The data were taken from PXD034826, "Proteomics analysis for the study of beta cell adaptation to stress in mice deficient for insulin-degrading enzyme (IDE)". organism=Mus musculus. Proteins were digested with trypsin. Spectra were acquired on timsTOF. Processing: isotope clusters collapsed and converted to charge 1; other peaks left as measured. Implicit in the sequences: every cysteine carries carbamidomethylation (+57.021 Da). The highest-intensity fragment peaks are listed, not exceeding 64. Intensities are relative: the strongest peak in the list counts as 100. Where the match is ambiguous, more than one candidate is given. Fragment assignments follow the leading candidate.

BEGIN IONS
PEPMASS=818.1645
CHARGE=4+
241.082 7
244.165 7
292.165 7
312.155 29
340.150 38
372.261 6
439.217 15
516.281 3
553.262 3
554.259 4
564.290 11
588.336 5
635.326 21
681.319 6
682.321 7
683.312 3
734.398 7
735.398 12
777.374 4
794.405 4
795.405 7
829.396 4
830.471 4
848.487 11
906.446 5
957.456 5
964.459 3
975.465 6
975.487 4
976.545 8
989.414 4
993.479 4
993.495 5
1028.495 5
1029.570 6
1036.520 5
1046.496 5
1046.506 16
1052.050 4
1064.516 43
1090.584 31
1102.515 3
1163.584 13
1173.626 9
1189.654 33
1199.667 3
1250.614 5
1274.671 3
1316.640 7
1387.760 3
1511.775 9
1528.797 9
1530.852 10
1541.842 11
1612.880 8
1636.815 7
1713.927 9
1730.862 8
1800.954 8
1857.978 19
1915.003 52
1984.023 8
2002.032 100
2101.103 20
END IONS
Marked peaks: no assignments
Call: none found
Observed mass: 3268.629 Da